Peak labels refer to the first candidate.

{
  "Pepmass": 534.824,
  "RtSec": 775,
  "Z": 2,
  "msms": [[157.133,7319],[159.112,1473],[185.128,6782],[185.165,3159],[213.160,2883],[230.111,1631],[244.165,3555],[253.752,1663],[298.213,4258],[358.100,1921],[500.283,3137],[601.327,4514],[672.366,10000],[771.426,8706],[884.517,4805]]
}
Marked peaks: {"157.133": "a2", "185.128": "b2", "185.165": "internal IV-CO", "213.160": "internal IV", "230.111": "internal ATG", "244.165": "y2", "298.213": "b3", "500.283": "y5", "601.327": "y6", "672.366": "y7", "771.426": "y8", "884.517": "y9"}
Peptide candidates:
#1 AIIVATGAQPK	99%
Modifications: none
Molecular formula: C48H85N13O14
Calculated mass: 1067.6339 Da
Explained intensity: 92%
Bond coverage: 6 of 10
Protein match: Thioredoxin reductase (trxB, A0A4P9CCD3)
Taxon: Eubacterium maltosivorans
Measured neutral mass: 1067.633 Da
Residues whose order the peaks leave open: A1-I2, G7-Q9, P10-K11

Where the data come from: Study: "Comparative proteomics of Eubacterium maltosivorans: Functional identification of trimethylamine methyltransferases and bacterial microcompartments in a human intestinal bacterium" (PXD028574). Biological source: Eubacterium maltosivorans. Experimental condition: material: cells; medium: basal medium with 2.5 g/L peptone and 2.5 g/L yeast extract; treatment: carnitine; dose: 20 mM; time: late exponential phase. The sample was digested using trypsin. MS/MS on Orbitrap Exploris 480, fragmentation by HCD.